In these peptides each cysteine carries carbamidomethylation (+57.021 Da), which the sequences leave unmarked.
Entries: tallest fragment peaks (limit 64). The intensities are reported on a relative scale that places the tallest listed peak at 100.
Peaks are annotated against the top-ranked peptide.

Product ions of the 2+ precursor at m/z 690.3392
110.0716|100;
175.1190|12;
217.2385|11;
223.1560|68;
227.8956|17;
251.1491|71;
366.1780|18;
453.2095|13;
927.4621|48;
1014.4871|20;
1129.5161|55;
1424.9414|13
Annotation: 110.0716 (H immonium), 175.1190 (y1), 223.1560 (a2), 251.1491 (b2), 366.1780 (b3), 453.2095 (b4), 927.4621 (y10), 1014.4871 (y11), 1129.5161 (y12)
Ranked matches:
1) HLDSPPQGTGASGR (0.90)
Monoisotopic mass: 1378.6589 Da; Mass error: +3.6 ppm; Cleavages seen: 4 of 13; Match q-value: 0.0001; Taxon: Myxococcus xanthus; Measured neutral mass: 1378.664 Da; Residues whose order the peaks leave open: H1-L2, P5-G13

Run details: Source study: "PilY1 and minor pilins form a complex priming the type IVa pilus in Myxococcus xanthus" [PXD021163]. The sample under study is from Myxococcus xanthus DK 1622. Recorded for this sample: strain: DK1622 derivative. Protein cleavage by trypsin. Measurements were performed with Q Exactive as the instrument.